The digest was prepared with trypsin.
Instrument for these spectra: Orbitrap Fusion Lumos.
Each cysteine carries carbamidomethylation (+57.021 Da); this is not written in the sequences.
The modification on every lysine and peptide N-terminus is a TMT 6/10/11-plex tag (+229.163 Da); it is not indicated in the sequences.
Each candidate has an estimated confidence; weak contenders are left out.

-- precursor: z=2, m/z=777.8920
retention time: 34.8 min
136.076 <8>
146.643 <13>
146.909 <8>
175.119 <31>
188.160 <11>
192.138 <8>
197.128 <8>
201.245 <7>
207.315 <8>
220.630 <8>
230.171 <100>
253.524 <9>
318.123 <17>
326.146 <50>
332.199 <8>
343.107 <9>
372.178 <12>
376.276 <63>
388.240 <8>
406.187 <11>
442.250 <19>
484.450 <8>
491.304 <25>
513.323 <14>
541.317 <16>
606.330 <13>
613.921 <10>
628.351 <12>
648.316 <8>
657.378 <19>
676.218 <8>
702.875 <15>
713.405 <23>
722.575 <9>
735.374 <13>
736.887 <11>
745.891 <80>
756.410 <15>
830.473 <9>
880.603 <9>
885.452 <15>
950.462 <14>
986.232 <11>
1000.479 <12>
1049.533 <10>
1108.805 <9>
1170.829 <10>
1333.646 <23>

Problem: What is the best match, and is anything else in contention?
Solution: M[+15.9949]EVSQEDDK
Chance of being right: 0.99

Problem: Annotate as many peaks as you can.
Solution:
whole tag: 230.171
y1: 376.276
b2-CH4SO: 442.250
y2: 491.304
b3-CH4SO: 541.317
y3: 606.330
b4-CH4SO: 628.351
y4: 735.374
parent-CH4SO²⁺: 745.891
b5-CH4SO: 756.410
b6-CH4SO: 885.452
y6: 950.462
b7-CH4SO: 1000.479
y7: 1049.533

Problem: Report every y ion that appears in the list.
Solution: y1, y2, y3, y4, y6 and y7.

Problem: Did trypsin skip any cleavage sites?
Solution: None present.

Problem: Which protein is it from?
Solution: Citron Rho-interacting kinase (Cit, P49025), residues 525 to 533.

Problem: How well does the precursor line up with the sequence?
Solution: That is an error of +2.9 ppm, since the calculated m/z is 777.8897.